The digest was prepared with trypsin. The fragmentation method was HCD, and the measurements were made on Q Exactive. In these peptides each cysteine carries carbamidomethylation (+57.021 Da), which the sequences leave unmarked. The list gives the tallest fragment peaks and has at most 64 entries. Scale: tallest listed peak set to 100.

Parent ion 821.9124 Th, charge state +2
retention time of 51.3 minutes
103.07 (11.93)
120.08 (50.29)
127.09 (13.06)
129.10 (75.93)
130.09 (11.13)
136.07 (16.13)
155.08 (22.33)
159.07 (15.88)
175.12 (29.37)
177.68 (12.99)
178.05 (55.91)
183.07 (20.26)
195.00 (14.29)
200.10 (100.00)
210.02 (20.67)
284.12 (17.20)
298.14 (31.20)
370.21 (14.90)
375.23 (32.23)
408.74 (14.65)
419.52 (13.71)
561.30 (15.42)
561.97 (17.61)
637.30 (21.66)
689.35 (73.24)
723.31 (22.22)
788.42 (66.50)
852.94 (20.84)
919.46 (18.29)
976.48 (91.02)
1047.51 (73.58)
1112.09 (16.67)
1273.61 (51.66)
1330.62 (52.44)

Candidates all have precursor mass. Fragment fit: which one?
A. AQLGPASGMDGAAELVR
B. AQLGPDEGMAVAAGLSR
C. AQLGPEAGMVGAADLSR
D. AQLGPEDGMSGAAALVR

(C)

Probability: 99%
Explained peaks:
200.10	b2
976.48	y10
1047.51	y11
689.35	y7
788.42	y8
1330.62	y14
1273.61	y13
375.23	y3
298.14	internal PEA
175.12	y1
155.08	internal GP
637.30	y13 2+
183.07	b2-NH3
919.46	y9
284.12	internal GPE
561.30	y5
370.21	b4
127.09	internal GP-CO